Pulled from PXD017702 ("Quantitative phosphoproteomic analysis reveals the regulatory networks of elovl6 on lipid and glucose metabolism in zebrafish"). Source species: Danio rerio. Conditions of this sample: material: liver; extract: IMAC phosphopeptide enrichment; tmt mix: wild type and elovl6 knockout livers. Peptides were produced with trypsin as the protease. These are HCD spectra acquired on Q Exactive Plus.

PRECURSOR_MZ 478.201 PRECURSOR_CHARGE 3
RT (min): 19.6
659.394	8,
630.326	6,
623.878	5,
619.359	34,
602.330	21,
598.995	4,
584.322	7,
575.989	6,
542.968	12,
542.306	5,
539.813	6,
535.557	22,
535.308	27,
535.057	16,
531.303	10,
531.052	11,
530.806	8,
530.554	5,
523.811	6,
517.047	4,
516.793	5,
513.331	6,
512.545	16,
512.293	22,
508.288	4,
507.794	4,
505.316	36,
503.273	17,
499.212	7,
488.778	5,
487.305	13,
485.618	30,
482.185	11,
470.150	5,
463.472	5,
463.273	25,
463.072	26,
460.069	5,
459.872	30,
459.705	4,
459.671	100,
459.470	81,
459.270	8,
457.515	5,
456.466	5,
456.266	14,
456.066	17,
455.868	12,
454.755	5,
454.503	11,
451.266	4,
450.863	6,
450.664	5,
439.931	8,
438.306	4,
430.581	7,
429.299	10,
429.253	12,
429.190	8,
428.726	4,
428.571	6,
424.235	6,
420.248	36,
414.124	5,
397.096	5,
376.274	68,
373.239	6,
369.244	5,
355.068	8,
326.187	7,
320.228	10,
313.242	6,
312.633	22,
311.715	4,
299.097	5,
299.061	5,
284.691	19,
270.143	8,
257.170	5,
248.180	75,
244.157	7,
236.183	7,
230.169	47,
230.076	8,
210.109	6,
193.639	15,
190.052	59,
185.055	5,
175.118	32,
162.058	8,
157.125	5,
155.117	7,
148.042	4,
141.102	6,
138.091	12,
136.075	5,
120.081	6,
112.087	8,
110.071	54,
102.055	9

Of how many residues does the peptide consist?
Its length is 9 residues.

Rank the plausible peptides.
[Acetyl]-M[Oxidation]DNDS[Phospho]INEK[TMT6plex]
Assignment confidence: 95%
Runners-up: none in contention

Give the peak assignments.
376.27,y1 +K[TMT6plex]
505.32,y2 +E
619.36,y3 +N
190.05,b1 +[Acetyl]-M[Oxidation]
487.31,y2-H2O
244.16,y2-H2O(2+)
602.33,y3-NH3
470.15,b4-CH4SO
162.06,a1
102.06,imm(E)
230.17,intact tag

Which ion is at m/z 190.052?
m/z 190.052 = b1; the first residue (M), charge 1+.

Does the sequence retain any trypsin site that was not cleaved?
Zero.

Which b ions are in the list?
b1.